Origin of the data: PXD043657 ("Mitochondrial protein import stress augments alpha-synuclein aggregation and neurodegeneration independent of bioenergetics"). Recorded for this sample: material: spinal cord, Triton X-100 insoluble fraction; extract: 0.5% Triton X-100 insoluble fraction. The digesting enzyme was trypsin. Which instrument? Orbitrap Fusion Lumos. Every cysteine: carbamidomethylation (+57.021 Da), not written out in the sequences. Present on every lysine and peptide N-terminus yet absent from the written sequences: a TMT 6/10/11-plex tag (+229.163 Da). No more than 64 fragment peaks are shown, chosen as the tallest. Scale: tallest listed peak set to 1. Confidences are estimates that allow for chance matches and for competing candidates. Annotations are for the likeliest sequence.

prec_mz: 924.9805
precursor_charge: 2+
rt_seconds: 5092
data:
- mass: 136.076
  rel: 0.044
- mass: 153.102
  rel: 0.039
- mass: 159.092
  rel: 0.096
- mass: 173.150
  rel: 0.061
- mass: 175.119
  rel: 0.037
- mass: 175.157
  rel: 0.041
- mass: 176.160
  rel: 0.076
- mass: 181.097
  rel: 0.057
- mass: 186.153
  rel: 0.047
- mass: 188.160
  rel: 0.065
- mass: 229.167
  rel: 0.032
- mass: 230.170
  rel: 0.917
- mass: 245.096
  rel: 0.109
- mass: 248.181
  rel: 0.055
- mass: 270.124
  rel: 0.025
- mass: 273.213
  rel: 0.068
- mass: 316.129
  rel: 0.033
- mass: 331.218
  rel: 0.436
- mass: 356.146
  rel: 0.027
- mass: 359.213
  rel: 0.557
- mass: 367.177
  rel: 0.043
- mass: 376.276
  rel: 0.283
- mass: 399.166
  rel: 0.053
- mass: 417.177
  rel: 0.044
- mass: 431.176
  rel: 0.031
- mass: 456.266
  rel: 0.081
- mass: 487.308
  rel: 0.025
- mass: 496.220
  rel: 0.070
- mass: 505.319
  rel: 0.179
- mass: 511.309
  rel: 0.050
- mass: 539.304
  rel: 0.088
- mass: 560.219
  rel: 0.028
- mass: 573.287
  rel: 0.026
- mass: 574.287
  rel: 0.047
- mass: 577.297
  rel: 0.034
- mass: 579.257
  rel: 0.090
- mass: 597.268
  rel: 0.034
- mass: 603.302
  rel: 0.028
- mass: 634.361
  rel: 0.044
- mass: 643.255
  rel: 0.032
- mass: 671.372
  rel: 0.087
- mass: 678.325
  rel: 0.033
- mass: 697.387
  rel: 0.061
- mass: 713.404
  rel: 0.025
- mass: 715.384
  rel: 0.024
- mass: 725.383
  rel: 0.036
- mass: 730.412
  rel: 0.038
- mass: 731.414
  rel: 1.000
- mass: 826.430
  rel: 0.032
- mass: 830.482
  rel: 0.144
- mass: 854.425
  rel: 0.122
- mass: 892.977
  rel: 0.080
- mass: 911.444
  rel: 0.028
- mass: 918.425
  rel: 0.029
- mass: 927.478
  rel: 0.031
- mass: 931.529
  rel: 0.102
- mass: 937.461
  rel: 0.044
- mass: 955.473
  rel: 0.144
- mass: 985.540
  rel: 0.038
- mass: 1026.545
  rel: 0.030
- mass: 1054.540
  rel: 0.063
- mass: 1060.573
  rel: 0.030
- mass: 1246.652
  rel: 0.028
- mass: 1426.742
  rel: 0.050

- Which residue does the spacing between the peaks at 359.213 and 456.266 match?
  The distance between the peaks is 97.053, which fits the residue mass of proline (P), 97.053.

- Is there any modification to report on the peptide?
  Yes, as follows: oxidation on M3.

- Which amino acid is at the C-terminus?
  Lysine [K].

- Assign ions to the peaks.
  159.092  immonium W
230.170  intact tag
245.096  int PM(ox)
316.129  int WE
331.218  a1
356.146  int PEE
359.213  b1
376.276  y1
399.166  int WET-H2O
417.177  int WET
431.176  int PM(ox)W
456.266  b2
487.308  y2-H2O
505.319  y2
539.304  b3-CH4SO
560.219  int PM(ox)WE
603.302  b3
634.361  y3
713.404  y4-H2O
725.383  b4-CH4SO
731.414  y4
830.482  y5
854.425  b5-CH4SO
892.977  precursor-CH4SO^2
918.425  b5
931.529  y6
955.473  b6-CH4SO
1054.540  b7-CH4SO
1060.573  y7
1246.652  y8
1426.742  y10-CH4SO

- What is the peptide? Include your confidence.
  EPM(ox)WETVPEEK [secure, 99%]

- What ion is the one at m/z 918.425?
  m/z: 918.425 | Ion: b5 | Description: the first 5 residues (EPMWE), charge 1+

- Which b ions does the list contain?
  b1, b2, b3 and b5.

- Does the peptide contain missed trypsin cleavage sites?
  Zero missed sites.

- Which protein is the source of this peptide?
  Small ribosomal subunit protein uS10m (Mrps10, Q80ZK0), residues 145 to 155.